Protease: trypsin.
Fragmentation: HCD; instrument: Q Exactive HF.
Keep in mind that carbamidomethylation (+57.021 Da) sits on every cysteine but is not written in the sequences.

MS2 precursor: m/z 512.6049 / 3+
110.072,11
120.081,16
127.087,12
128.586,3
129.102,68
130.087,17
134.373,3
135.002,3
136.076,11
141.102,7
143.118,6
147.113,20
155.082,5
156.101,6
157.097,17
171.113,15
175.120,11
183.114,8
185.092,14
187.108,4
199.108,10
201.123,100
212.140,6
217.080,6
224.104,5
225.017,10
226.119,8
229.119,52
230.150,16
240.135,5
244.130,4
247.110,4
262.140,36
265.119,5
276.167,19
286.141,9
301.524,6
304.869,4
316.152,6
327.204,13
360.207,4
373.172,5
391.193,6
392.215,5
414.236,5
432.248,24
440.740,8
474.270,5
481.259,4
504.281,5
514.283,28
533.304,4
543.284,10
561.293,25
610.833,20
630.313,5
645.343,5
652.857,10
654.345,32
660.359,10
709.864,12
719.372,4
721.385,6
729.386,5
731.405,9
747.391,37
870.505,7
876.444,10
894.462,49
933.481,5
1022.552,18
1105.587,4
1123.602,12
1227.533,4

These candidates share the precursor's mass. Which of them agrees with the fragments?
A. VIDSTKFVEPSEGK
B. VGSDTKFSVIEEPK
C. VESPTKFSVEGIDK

Candidate C. Matched ions (b and y): 2 for A, 4 for B and 14 for C.

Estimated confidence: near certain, 99%
Peak annotations:
* 120.081 = imm(F)
* 129.102 = y1-H2O
* 130.087 = y1-NH3
* 143.118 = internal-GI-CO
* 147.113 = y1
* 157.097 = internal-SP-CO
* 171.113 = internal-GI
* 185.092 = internal-SP
* 187.108 = internal-SV
* 199.108 = internal-PT
* 201.123 = a2
* 212.140 = internal-TK-H2O
* 229.119 = b2
* 230.150 = internal-TK
* 244.130 = y2-H2O
* 262.140 = y2
* 286.141 = internal-SPT
* 316.152 = b3
* 327.204 = internal-PTK
* 373.172 = internal-SVEG
* 414.236 = y4-H2O
* 432.248 = y4
* 474.270 = internal-PTKF
* 543.284 = y5-H2O
* 561.293 = y5
* 610.833 = y11^2
* 645.343 = y12-H2O^2
* 654.345 = y12^2
* 660.359 = y6
* 709.864 = y13-H2O^2
* 729.386 = y7-H2O
* 747.391 = y7
* 876.444 = b8
* 894.462 = y8
* 1022.552 = y9
* 1105.587 = y10-H2O
* 1123.602 = y10